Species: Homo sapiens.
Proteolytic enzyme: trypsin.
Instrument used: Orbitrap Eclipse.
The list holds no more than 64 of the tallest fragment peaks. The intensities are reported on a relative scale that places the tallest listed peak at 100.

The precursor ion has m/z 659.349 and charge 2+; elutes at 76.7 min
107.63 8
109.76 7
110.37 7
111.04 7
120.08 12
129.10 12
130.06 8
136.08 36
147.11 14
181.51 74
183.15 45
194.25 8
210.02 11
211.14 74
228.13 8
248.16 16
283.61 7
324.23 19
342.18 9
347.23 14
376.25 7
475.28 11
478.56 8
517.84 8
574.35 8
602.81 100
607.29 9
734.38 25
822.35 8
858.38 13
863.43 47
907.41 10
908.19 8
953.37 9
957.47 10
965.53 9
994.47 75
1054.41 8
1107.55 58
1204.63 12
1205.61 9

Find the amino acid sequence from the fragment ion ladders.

The precursor at m/z 659.349 with charge 2+ has a neutral mass of 1316.683 Da.

y ladder, read from the C-terminal end, beginning with water plus a proton (19.018):
y1 147.11: +128.09 = K
y2 248.16: +101.05 = T
y3 347.23: +99.07 = V
y4 475.28: +128.05 = Q
y5 574.35: +99.07 = V
y6 734.38: +160.03 = C(+57.02)
y7 863.43: +129.05 = E
y8 994.47: +131.04 = M
y9 1107.55: +113.08 = L/I
The whole peptide (MH+) lies 210.14 above the last y ion, matching possibly L/I + P (order not shown)

The b ladder begins at 1.007 (a proton) and is read from the N-terminus:
b2 211.14: +210.13 = possibly L/I + P (order not shown)
b3 324.23: +113.09 = L/I

What the steps support is {210.13}LMEC(+57.02)VQVTK; they leave the rest open. Any L could be I.

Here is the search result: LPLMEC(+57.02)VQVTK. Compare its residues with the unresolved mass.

210.13 = LP (calculated 210.137)
Total: 1316.683 Da calculated, 1316.683 Da from the precursor.

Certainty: 99%
Peak annotations: 129.10: y1-H2O, 147.11: y1, 183.15: a2, 211.14: b2, 228.13: internal VQ, 248.16: y2, 324.23: b3, 342.18: internal PLM, 347.23: y3, 475.28: y4, 574.35: y5, 602.81: y10^2, 734.38: y6, 863.43: y7, 994.47: y8, 1107.55: y9